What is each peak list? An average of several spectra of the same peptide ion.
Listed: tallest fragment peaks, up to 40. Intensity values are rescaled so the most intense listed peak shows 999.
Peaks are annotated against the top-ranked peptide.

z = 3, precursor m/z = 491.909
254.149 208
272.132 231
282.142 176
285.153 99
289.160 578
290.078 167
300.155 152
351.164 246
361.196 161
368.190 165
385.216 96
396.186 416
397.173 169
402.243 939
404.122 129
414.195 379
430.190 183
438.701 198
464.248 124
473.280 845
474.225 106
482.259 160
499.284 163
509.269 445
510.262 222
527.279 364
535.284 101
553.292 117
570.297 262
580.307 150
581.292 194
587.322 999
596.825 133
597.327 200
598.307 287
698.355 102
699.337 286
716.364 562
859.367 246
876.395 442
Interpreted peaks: y2 +NR (289.160), y3 +L (402.243), y4 +A (473.280), y5 +N (587.322), y6 +E (716.364), y7 +C(+57.02) (876.395), y7++ (438.701), b3 +EGL (300.155), b4 +N (414.195), b5 +L (527.279), y2-NH3 (272.132), y3-NH3 (385.216), y5-NH3 (570.297), y6-H2O (698.355), y6-NH3 (699.337), y7-NH3 (859.367), y7-NH3++ (430.190), b3-H2O (282.142), b4-H2O (396.186), b4-NH3 (397.173), b5-H2O (509.269), b6-H2O (580.307), b6-NH3 (581.292), a5 (499.284), int(GLN) (285.153), int(C(+57.02)E) (290.078), int(C(+57.02)EN) (404.122)
Proposed peptide: EGLNLAC(+57.02)ENALNR (secure, 99%)
Modifications: carbamidomethylation on C7
Theoretical neutral mass: 1472.7042 Da
Explained intensity: 80%
Cleavages seen: 9 of 12
From protein: Beta-amylase (BMY1, P55005)

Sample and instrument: Organism of origin: Zea mays. The data were collected using CID fragmentation.